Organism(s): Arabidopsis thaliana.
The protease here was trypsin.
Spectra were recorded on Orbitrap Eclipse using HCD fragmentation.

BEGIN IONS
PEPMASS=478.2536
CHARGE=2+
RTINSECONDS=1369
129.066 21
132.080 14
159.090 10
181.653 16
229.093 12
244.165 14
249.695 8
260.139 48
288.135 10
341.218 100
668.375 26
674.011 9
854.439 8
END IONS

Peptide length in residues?
It contains 8 residues.

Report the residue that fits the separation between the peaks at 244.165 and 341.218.
The gap equals 97.053 and corresponds to proline (P), which has a residue mass of 97.053.

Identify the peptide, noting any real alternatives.
TWNNVPPK, 0.99

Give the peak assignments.
244.17: y2 +PK | 341.22: y3 +P | 668.38: y6 +NNV | 854.44: y7 +W | 288.14: b2 +TW | 260.14: a2 | 229.09: int NN | 159.09: imm W

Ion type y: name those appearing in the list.
y2, y3, y6 and y7.

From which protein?
GYF domain-containing protein (At1g24300, F4I983), residues 1295 to 1302 (other genes whose proteins hold it: 10).

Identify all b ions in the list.
b2.

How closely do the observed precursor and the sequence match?
Calculated m/z: 478.2534; error: +0.3 ppm.